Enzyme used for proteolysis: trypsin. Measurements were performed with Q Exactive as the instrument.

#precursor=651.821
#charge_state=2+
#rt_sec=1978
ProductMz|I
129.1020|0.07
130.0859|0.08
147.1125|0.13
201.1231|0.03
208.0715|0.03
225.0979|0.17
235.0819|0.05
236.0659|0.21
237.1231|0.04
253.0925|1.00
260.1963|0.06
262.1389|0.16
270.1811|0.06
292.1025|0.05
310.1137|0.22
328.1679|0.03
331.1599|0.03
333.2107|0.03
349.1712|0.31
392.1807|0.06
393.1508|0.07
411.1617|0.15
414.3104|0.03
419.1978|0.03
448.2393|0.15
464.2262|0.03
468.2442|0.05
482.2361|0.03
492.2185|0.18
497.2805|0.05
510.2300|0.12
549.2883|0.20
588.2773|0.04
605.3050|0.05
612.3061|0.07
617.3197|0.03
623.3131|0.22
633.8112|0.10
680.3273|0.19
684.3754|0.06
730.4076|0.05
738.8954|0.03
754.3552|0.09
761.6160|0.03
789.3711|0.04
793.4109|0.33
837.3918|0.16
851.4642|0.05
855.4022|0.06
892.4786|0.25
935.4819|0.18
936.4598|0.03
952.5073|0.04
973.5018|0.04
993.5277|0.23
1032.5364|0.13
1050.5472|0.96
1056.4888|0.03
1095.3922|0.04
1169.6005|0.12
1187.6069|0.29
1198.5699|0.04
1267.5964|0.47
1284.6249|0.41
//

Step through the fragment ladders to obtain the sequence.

The precursor ion (m/z 651.821, charge 2+) has a neutral mass of 1301.627 Da.

y-ion ladder, read starting at the C-terminus, from H2O plus a proton (19.018):
y1 147.1125: +128.0947 = K
y2 262.1389: +115.0264 = D
y3 349.1712: +87.0323 = S
y4 448.2393: +99.0681 = V
y5 549.2883: +101.0490 = T
y6 680.3273: +131.0390 = M
y7 793.4109: +113.0836 = L/I
y8 892.4786: +99.0677 = V
y9 993.5277: +101.0491 = T
y10 1050.5472: +57.0195 = G
y11 1187.6069: +137.0597 = H
Intact peptide (MH+) less the final y ion: 115.03 = D

Beginning at a proton (1.007), read the b ions from the N-terminus:
b2 253.0925: +252.0852 = a gap, perhaps D + H
b3 310.1137: +57.0212 = G
b4 411.1617: +101.0480 = T
b5 510.2300: +99.0683 = V
b6 623.3131: +113.0831 = L/I
b7 754.3552: +131.0421 = M
b8 855.4022: +101.0470 = T

DHGTVLMTVSDK is the matched peptide, and its calculated mass is 1301.629 Da. Note that the steps do not separate L from I.

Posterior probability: 99%
Fragment assignments: 129.1020: y1-H2O, 130.0859: y1-NH3, 147.1125: y1, 201.1231: TV internal, 225.0979: a2, 235.0819: b2-H2O, 253.0925: b2, 262.1389: y2, 292.1025: b3-H2O, 310.1137: b3, 331.1599: y3-H2O, 349.1712: y3, 393.1508: b4-H2O, 411.1617: b4, 419.1978: b8-H2O^2+, 448.2393: y4, 482.2361: a5, 492.2185: b5-H2O, 510.2300: b5, 549.2883: y5, 605.3050: b6-H2O, 623.3131: b6, 680.3273: y6, 754.3552: b7, 793.4109: y7, 837.3918: b8-H2O, 855.4022: b8, 892.4786: y8, 936.4598: b9-H2O, 993.5277: y9, 1032.5364: y10-H2O, 1050.5472: y10, 1169.6005: y11-H2O, 1187.6069: y11